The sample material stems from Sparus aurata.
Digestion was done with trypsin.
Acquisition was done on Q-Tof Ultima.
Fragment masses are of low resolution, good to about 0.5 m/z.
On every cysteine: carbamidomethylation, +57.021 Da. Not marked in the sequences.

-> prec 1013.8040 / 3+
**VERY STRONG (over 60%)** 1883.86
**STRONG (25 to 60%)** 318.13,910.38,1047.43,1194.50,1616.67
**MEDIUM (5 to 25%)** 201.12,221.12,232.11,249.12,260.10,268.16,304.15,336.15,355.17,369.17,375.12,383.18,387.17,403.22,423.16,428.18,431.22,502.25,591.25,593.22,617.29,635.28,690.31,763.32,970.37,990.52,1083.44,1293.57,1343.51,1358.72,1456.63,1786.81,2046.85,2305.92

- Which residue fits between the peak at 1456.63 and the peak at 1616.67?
  With a residue mass of 160.03, cysteine (C) with carbamidomethylation matches the gap of 160.04.

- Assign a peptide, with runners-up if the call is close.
  TFSLADVCVYPGICYVFHFGLCEER, secure

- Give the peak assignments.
  221.12 is a2; 232.11 is b2-17; 249.12 is b2; 304.15 is y2; 318.13 is b3-18; 336.15 is b3; 431.22 is b4-18; 502.25 is b5-18; 593.22 is y4; 617.29 is b6-18; 635.28 is b6; 763.32 is y6; 910.38 is y7; 1047.43 is y8; 1194.50 is y9; 1293.57 is y10; 1343.51 is y22-18^2; 1456.63 is y11; 1616.67 is y12; 1786.81 is y14; 1883.86 is y15; 2046.85 is y16; 2305.92 is y18

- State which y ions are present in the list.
  y2, y4, y6, y7, y8, y9, y10, y11, y12, y14, y15, y16 and y18.

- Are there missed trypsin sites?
  No.

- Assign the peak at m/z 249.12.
  The peak at m/z 249.12 is b2: the first 2 residues (TF), charge 1+.

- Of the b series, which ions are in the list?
  b2, b3 and b6.